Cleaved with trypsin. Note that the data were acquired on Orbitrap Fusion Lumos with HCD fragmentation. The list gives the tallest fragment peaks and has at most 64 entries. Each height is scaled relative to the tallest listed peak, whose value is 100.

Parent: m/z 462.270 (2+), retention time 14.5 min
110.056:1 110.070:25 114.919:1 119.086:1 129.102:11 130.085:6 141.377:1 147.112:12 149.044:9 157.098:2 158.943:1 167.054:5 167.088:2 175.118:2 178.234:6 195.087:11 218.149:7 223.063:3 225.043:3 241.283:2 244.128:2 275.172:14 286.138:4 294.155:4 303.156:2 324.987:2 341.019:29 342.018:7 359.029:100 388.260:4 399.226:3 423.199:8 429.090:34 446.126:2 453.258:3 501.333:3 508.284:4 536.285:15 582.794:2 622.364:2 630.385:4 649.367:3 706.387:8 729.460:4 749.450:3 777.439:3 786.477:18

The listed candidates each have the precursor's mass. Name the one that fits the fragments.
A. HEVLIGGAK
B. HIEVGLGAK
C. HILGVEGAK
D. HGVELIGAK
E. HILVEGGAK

Final answer: D, HGVELIGAK. Matches among the b and y ions: 7 for A, 9 for B, 7 for C, 15 for D and 7 for E.

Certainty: secure
Marked peaks: imm(H) at 110.070, y8 at 786.477, b5 at 536.285, y3 at 275.172, y1 at 147.112, b2 at 195.087, y1-H2O at 129.102, b7 at 706.387, b4 at 423.199, y2 at 218.149, y1-NH3 at 130.085, b3 at 294.155, internal GVE at 286.138, a5 at 508.284, y4 at 388.260, y6 at 630.385, y7 at 729.460, b8 at 777.439, internal GVEL at 399.226, y5 at 501.333, b6 at 649.367, p-H2O++ at 453.258